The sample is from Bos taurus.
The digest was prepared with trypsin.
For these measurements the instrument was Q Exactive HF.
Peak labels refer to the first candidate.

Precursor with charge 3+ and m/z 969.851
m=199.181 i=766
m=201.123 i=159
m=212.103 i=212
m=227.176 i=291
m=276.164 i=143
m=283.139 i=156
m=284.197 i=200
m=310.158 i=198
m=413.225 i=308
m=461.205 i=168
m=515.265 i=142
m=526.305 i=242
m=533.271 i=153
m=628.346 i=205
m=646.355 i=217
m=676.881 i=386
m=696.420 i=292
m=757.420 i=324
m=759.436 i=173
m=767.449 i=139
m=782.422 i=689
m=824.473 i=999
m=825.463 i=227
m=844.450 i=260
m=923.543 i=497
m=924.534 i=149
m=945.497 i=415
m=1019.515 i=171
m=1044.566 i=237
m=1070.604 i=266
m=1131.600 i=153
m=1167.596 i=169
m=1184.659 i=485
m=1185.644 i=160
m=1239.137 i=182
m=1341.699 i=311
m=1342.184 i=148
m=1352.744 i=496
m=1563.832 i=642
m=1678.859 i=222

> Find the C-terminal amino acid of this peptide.
Arginine, written R.

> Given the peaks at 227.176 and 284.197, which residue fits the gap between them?
The gap is 57.021, which matches glycine (G), residue mass 57.021.

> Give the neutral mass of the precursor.
2906.531 Da, which is the difference m/z − 1.00728 multiplied by 3.

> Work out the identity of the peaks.
824.47 is y8, 199.18 is a2, 782.42 is y15^2, 1563.83 is y15, 923.54 is y9, 1352.74 is y13, 1184.66 is y11, 945.50 is y18-17^2, 676.88 is y13^2, 413.23 is y3, 696.42 is y6, 227.18 is b2, 1070.60 is y10, 526.31 is y4, 1678.86 is y16, 646.36 is b7, 212.10 is int(PN), 628.35 is y12^2, 284.20 is b3, 1239.14 is y24^2, 759.44 is b8, 283.14 is int(NPA), 1131.60 is y21^2, 276.16 is y2, 767.45 is y7

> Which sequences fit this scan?
IIGFGSALLEEVDPNPANFVGAGIIHTR
How sure: secure

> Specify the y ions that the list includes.
y2, y3, y4, y6, y7, y8, y9, y10, y11, y12, y13, y15, y16, y21 and y24.

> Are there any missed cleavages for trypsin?
No missed sites.

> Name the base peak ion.
Identity of m/z 824.473: y8 - the last 8 residues (GAGIIHTR), charge 1+.

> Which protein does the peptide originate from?
AP-2 complex subunit alpha-2 (AP2A2, Q0VCK5), residues 869 to 896.